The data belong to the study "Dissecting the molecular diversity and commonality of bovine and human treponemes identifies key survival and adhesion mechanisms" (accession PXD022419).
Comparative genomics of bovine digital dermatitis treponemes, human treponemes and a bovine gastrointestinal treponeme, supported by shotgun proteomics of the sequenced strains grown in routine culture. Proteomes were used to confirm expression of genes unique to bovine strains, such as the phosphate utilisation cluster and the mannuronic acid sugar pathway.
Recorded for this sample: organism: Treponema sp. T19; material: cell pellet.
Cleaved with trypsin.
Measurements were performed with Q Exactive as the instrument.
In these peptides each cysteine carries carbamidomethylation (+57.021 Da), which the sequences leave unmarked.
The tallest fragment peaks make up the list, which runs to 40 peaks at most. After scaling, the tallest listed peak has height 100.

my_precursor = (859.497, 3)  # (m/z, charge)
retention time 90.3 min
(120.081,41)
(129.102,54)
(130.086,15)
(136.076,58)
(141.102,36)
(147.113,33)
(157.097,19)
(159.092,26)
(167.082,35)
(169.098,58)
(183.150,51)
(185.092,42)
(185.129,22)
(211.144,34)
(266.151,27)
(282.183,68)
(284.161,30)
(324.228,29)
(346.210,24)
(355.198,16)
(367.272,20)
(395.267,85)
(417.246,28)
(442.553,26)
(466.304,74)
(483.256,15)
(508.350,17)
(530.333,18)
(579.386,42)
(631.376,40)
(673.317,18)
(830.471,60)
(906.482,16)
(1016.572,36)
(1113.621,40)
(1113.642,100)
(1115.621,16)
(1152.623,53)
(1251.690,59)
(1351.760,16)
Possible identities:
1. APILAIAGSKDDVVLPSVAQTIAAGAK (confidence 99%)
PTMs: none; Formula: C115H198N30O36; Matched intensity: 79%; Order not shown by the fragments: A1-P2, A7-D12, V14-L15, S17-V18, A19-Q20, A24-A26
Ions assigned:
y1-H2O+ 129.10
y1-NH3+ 130.09
a2+ 141.10
y1+ 147.11
PS-CO internal 157.10
PS-H2O internal 167.08
b2+ 169.10
PI-CO internal 183.15
PS internal 185.09
LA internal 185.13
PI internal 211.14
PSV-H2O internal 266.15
b3+ 282.18
PSV internal 284.16
PIL internal 324.23
y4+ 346.21
PSVA internal 355.20
a4+ 367.27
b4+ 395.27
y5+ 417.25
b5+ 466.30
PSVAQ internal 483.26
PILAI internal 508.35
y6+ 530.33
b6+ 579.39
y7+ 631.38
y9+ 830.47
y11+ 1016.57
y12+ 1113.62
b12+ 1152.62
b13+ 1251.69